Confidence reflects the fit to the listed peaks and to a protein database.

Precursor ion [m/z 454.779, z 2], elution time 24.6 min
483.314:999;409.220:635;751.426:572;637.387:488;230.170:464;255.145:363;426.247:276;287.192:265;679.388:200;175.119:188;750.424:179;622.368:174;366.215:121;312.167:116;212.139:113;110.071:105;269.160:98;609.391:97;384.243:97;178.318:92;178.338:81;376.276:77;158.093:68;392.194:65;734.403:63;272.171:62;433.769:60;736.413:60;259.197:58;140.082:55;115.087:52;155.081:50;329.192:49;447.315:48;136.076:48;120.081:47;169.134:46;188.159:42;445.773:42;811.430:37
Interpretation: (+229.16)-GPVPGPR
Chance of being right: 0.99
PTMs: a TMT 6/10/11-plex tag on the N-terminus
Molecular formula: C38[13C]4H70N11[15N]O10
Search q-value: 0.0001
Residues the ladder does not order: none
What each peak is: 175.119 y1; 272.171 y2; 329.192 y3; 426.247 y4; 622.368 y6; 287.192 b1; 384.243 b2; 483.314 b3; 637.387 b5; 158.093 y1-NH3; 255.145 y2-NH3; 312.167 y3-NH3; 409.220 y4-NH3; 259.197 a1; 609.391 a5; 445.773 prec-H2O^2+; 155.081 PG internal; 230.170 whole tag

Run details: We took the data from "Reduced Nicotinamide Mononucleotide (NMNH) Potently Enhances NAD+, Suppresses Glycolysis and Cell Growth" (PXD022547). The sample was prepared from Homo sapiens. The study tests whether reduced nicotinamide mononucleotide (NMNH) raises NAD+ and NADH more strongly than NMN and how it affects glycolysis, the TCA cycle and cell growth. Proteomics of human cultured cells treated with NMNH or control used TMT sixplex labelling, so each run holds a mix of conditions, apparently split into HPLC fractions. The sample: material: cultured cells. Enzyme: trypsin. The instrument was Orbitrap Fusion Lumos, and the fragmentation method was HCD.